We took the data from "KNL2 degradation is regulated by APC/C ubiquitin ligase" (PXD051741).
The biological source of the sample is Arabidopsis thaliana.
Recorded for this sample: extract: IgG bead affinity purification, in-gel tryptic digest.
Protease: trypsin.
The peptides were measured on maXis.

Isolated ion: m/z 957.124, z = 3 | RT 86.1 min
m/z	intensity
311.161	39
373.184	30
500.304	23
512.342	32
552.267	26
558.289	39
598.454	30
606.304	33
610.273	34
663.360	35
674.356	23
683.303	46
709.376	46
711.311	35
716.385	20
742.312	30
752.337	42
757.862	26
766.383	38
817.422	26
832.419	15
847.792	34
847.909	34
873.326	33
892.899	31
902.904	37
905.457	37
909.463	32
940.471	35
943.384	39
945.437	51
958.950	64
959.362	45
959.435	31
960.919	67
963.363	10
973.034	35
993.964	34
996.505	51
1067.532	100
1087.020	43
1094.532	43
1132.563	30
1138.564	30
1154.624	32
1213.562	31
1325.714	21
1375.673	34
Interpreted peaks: 552.267 is y4+; 683.303 is y5+; 752.337 is b12++; 892.899 is b15-H2O++; 909.463 is y7+; 996.505 is y8+; 1067.532 is y9+; 1138.564 is y10+
Ranking:
1) QTQEFHLQTMMQDIAASLLMEFEK - 90%
Modifications: none
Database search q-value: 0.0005
Measured neutral mass: 2868.350 Da
Order taken from the database: Q1-Q12, D13-I14, E21-K24